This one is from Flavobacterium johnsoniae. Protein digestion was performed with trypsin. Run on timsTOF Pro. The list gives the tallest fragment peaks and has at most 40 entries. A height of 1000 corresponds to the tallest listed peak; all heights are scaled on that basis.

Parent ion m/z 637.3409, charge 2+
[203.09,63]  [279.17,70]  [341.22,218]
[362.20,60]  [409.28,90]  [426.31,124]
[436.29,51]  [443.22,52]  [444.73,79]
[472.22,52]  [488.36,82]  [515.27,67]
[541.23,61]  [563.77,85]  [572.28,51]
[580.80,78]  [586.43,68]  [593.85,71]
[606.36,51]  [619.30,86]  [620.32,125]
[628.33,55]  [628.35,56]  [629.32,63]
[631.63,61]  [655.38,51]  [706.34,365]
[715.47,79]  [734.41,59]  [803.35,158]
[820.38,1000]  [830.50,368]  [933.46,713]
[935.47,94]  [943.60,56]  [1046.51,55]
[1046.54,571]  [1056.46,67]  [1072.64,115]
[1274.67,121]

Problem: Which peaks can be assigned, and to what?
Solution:
mz,ion
362.20,y3+
619.30,y5+
706.34,y6+
820.38,y7+
933.46,y8+
1046.54,y9+
580.80,y10++
341.22,b3+
655.38,b6+
803.35,y7-NH3+
515.27,y9-NH3++
572.28,y10-NH3++
436.29,b4-H2O+
628.33,prec-H2O++

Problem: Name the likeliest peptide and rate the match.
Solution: LNLINSEQSQK 99%

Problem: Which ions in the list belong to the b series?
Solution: b3 and b6.